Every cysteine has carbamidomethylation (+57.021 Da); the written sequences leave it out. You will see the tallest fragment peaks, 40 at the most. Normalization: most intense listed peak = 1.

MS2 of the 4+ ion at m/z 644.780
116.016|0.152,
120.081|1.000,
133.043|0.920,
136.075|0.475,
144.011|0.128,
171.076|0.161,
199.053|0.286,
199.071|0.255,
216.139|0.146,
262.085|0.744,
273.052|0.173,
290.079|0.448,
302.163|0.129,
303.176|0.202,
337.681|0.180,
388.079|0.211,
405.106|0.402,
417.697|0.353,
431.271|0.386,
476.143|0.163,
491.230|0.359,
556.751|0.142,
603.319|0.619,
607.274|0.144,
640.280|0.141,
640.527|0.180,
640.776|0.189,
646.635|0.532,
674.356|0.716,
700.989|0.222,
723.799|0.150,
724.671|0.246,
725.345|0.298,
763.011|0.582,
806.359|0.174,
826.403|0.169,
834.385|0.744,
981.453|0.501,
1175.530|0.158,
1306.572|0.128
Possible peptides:
* CEDAYPRQIDDTMFCAGDKAGR	99%
PTMs: only the fixed ones; Formula: C105H162N32O38S3; Intensity explained: 83%; Backbone bonds with an ion: 12 of 21; Organism: Homo sapiens; Observed mass: 2575.091 Da
Fragment ions:
* 120.081 = F immonium
* 133.043 = a1
* 136.075 = Y immonium
* 216.139 = y4++
* 262.085 = a2
* 290.079 = b2
* 302.163 = y6++
* 303.176 = y3
* 337.681 = y7++
* 405.106 = b3
* 417.697 = y8++
* 431.271 = y4
* 476.143 = b4
* 491.230 = y9++
* 556.751 = y10++
* 603.319 = y6
* 607.274 = y11++
* 640.280 = parent-H2O++++
* 640.527 = parent-NH3++++
* 640.776 = parent-NH3++++ isotope
* 646.635 = y17+++
* 674.356 = y7
* 700.989 = y18+++
* 723.799 = b12-H2O++
* 724.671 = y19+++
* 763.011 = y20+++
* 834.385 = y8
* 981.453 = y9

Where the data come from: Derived from Homo sapiens. Digest: trypsin. Fragmentation: HCD.